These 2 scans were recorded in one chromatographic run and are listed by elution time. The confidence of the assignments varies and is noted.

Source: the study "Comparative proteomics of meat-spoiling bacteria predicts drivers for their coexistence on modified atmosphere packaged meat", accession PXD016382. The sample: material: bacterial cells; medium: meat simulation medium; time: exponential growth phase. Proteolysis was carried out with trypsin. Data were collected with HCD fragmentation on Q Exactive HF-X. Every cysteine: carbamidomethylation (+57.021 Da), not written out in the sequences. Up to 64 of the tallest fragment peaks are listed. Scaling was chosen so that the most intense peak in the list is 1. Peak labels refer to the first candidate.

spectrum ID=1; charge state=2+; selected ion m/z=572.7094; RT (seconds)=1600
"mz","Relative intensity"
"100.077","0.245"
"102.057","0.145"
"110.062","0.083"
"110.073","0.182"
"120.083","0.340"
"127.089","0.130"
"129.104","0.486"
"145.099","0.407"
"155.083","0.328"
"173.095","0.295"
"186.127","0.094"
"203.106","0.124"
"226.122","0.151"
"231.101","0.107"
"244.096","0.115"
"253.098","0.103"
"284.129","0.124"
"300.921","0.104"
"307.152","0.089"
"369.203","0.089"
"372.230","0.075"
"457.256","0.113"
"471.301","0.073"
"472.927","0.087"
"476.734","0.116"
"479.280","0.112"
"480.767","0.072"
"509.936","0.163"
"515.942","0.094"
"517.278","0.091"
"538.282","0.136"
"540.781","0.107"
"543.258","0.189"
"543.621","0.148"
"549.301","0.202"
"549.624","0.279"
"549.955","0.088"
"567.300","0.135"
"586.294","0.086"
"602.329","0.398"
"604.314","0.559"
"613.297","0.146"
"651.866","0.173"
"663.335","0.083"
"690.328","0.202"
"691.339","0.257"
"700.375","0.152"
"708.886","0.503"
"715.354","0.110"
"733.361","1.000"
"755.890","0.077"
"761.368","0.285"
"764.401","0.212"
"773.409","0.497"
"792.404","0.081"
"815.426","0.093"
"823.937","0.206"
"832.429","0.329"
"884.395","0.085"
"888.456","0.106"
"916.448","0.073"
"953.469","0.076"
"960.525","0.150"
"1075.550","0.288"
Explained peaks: no assignments
Proposed peptide: unidentified

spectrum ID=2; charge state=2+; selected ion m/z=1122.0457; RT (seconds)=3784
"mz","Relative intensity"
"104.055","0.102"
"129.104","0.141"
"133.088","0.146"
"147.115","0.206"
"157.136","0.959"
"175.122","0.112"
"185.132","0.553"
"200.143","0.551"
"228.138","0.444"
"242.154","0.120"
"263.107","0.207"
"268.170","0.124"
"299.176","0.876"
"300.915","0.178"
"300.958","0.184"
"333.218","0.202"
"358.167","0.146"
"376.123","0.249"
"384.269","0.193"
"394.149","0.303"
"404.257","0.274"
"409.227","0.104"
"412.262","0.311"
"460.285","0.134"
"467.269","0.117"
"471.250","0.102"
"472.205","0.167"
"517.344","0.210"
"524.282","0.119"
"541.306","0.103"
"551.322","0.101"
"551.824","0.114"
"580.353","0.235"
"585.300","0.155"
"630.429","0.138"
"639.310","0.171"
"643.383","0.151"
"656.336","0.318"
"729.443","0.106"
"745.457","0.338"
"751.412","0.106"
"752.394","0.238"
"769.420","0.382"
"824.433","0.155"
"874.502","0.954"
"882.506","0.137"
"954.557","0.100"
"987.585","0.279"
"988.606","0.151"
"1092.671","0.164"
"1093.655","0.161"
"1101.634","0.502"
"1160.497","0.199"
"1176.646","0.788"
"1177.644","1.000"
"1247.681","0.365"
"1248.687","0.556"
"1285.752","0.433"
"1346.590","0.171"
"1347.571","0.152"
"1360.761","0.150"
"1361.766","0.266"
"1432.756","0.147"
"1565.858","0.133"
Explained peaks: no assignments
Proposed peptide: none found